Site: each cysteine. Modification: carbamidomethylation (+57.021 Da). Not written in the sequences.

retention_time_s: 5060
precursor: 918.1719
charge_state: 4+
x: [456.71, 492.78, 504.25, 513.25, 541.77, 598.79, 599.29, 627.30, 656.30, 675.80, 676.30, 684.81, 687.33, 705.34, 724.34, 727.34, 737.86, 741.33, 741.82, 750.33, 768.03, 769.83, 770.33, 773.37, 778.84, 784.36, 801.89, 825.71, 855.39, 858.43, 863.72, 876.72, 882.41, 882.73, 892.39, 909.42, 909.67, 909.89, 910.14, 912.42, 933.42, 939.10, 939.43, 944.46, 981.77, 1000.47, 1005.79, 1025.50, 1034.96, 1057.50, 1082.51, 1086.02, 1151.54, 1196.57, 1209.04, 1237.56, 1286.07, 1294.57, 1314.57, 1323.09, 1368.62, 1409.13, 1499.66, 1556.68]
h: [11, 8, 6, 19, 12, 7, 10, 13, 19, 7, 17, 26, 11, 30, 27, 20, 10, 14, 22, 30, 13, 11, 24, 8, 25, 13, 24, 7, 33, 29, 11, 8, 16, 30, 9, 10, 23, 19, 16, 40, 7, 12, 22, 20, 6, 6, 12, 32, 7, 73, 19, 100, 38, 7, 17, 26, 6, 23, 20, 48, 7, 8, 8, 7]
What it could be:
- ARDSPEAGAGLGNGDMGPEGDLGATGGCDGELGSPLRR, probability 99%
Chemical formula: C146H237N49O58S2
Calculated monoisotopic mass: 3668.6543 Da
Backbone bonds with an ion: 19 of 37
Order not fixed by the main ion series: A1-E6, P18-E19, G20-D21, G26-D29, G30-R38
What each peak is:
456.71	b10++
492.78	y9++
504.25	b11-H2O++
513.25	b11++
541.77	b12++
598.79	b13++
627.30	b14++
656.30	b6+
675.80	b15-H2O++
676.30	b15-NH3++
684.81	b15++
687.33	y13++
705.34	y21+++
724.34	y22+++
727.34	b7+
737.86	y14++
741.33	b16-H2O++
741.82	b16-NH3++
750.33	b16++
768.03	y23+++
769.83	b17-H2O++
770.33	b17-NH3++
773.37	y15++
778.84	b17++
784.36	b8+
801.89	y16++
855.39	b9+
858.43	y17++
882.41	y27+++
882.73	y27+++ iso1
912.42	b10+
939.10	y29+++
939.43	y29+++ iso1
944.46	y19++
981.77	y31+++
1000.47	y20-NH3++
1025.50	b11+
1057.50	y21++
1082.51	b12+
1086.02	y22++
1151.54	y23++
1196.57	b13+
1209.04	y24++
1237.56	y25++
1286.07	y26-NH3++
1294.57	y26++
1314.57	y27-NH3++
1323.09	y27++
1368.62	b15+
1499.66	b16+
1556.68	b17+

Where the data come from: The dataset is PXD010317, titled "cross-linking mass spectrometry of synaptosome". Species: Mus musculus. The sample: run type: fraction series; strain: C57BL/6; material: cerebellum; extract: synaptosome fraction; treatment: DSSO cross-linking; fraction: SCX fraction 17. Digested with trypsin. Which instrument and fragmentation? LTQ Orbitrap Elite and CID.